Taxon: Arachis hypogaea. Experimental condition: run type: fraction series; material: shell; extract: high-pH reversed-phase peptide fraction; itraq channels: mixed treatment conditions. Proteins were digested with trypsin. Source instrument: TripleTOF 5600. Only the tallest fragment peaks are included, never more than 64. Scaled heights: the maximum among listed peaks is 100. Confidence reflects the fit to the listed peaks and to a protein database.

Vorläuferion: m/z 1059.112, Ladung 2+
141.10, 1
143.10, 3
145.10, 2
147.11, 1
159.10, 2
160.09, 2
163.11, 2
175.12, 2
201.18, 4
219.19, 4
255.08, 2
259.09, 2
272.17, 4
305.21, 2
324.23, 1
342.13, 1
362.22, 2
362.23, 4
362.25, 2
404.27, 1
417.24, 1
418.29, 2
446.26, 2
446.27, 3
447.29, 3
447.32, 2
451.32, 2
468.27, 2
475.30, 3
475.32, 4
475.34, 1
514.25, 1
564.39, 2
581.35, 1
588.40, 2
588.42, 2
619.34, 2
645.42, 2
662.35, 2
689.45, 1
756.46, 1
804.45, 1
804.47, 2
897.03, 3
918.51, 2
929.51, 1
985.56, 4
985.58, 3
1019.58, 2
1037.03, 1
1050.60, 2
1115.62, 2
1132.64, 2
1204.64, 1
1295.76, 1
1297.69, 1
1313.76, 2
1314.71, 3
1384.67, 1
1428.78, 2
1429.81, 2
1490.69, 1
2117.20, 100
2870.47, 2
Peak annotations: 2117.20 = prec+ | 475.32 = b2+ | 362.23 = b1+ | 985.56 = y9+ | 446.27 = y4+ | 175.12 = y1+ | 662.35 = y6+ | 804.47 = b5+ | 1019.58 = b7+ | 305.21 = intact tag | 447.32 = a2+ | 588.40 = b3+ | 1050.60 = prec-NH3++ | 1313.76 = y12+ | 1428.78 = y13+ | 918.51 = b6+ | 1132.64 = b8+ | 1115.62 = b8-NH3+ | 1295.76 = y12-H2O+ | 689.45 = b4+
Proposed sequence: (itraq8)-GLLTDNTLPLLTDSALR
Estimated probability: 99%
Close rivals: none
Mods: an iTRAQ 8-plex tag on the N-terminus; Monoisotopic mass: 2116.2046 Da; Matched intensity: 63%; Bonds covered: 11 of 16